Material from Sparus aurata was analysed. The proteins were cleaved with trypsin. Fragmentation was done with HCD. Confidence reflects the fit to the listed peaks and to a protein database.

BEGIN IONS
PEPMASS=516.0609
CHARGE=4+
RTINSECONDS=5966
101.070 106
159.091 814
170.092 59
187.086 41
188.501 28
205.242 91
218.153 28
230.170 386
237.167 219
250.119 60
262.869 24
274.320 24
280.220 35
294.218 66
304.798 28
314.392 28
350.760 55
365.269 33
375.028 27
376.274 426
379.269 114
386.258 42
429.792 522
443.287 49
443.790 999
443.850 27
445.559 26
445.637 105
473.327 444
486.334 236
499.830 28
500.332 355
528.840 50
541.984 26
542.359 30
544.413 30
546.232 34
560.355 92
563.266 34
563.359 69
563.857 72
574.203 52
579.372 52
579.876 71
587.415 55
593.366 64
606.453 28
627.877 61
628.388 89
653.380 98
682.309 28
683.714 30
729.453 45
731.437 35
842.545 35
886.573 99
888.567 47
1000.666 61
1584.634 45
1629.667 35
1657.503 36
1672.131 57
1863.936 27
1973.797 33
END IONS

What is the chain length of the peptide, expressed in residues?
It has 12 residues.

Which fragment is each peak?
m/z 376.274: y1
m/z 473.327: y2
m/z 237.167: y2²⁺
m/z 560.355: y3
m/z 294.218: b1²⁺
m/z 350.760: b2²⁺
m/z 379.269: b3²⁺
m/z 886.573: b4
m/z 443.790: b4²⁺
m/z 500.332: b5²⁺
m/z 593.366: b6²⁺
m/z 627.877: b7-H2O²⁺
m/z 101.070: Imm-Q
m/z 159.091: Imm-W
m/z 230.170: cleaved tag
m/z 628.388: b7-H2O²⁺ 13C

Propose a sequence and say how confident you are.
(+229.16)-K(+229.16)LGELWSTQSPK(+229.16)
Probability correct: 0.99
Close rivals: none in contention